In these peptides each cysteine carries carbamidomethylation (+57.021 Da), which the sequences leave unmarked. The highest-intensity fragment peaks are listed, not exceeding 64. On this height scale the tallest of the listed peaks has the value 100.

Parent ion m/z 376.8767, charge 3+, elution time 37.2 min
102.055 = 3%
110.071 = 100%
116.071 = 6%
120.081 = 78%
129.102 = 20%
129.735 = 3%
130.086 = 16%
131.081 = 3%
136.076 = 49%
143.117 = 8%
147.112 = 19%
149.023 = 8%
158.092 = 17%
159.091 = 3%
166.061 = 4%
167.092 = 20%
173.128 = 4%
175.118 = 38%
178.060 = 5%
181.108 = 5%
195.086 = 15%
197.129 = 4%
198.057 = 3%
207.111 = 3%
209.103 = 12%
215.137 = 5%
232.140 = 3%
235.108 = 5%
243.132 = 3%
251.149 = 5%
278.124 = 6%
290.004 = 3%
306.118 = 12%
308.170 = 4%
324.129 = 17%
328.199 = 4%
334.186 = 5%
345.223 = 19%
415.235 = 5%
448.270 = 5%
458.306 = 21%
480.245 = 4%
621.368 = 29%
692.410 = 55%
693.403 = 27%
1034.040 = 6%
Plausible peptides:
1. IEGHAYLGIR	very strong
Modifications: none
Matched intensity: 63%
Backbone bonds with an ion: 7 of 9
Stretches of unproven order: I1-E2, G8-I9
Marked peaks: immonium E at 102.055, immonium H at 110.071, immonium Y at 136.076, y1-NH3 at 158.092, int GH-CO at 167.092, y1 at 175.118, int HA-CO at 181.108, int GH at 195.086, int AY-CO at 207.111, int HA at 209.103, a2 at 215.137, int AY at 235.108, b2 at 243.132, int EGH-H2O at 306.118, int EGH at 324.129, y3-NH3 at 328.199, y3 at 345.223, y7 2+ at 415.235, y4 at 458.306, y5 at 621.368, y6 at 692.410

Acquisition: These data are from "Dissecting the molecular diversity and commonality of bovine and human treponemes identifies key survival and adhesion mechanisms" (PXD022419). Conditions of this sample: material: cell pellet. Protease for the digest: trypsin. Instrument for these spectra: Q Exactive.